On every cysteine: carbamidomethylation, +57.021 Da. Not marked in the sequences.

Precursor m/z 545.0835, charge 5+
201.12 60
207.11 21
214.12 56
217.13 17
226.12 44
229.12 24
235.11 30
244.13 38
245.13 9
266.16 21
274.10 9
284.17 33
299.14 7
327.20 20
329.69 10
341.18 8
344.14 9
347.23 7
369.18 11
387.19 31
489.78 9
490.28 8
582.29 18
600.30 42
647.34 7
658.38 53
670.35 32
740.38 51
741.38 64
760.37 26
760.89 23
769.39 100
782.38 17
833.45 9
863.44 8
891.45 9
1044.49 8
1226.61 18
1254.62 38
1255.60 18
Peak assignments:
  769.39 y13(2+)
  741.38 b14-H2O(2+)
  201.12 ID-CO internal
  214.12 b2
  226.12 QP internal
  600.30 b6
  1254.62 y22(2+)
  244.13 DK internal
  284.17 y2
  670.35 y17(3+)
  387.19 LGDT internal
  760.37 y13-H2O(2+)
  229.12 ID internal
  760.89 y13-NH3(2+)
  266.16 y2-H2O
  327.20 b3
  582.29 b6-H2O
  217.13 PF-CO internal
  274.10 GDT internal
  344.14 DLD internal
  245.13 PF internal
  833.45 y14(2+)
  489.78 y8(2+)
  863.44 b16-H2O(2+)
  341.18 DKP internal
  647.34 y11(2+)
Assignment: NVLGDTIDLDKPFAEDAERQPIHK
Probability: 0.90
Elemental formula: C119H189N33O40 | Theoretical neutral mass: 2720.3770 Da | Precursor error: +1.5 ppm | Matched intensity: 74% | Backbone bonds with an ion: 9 of 23 | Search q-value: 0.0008 | From protein: ATP synthase subunit beta (atpD, P95789) | Protein positions: 94-117 | Species: Streptococcus mutans | Neutral mass: 2720.381 Da | Specificity: one end was not made by the enzyme | Order taken from the database: N1-V2, G4-T6, D8-D10, P12-F13, A14-D16, A17-I22, H23-K24

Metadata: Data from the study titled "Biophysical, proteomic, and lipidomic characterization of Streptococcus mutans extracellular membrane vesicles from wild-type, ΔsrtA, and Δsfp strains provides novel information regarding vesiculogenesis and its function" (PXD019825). Organism(s): Streptococcus mutans serotype C. The digestion used trypsin. Source instrument: Q Exactive HF.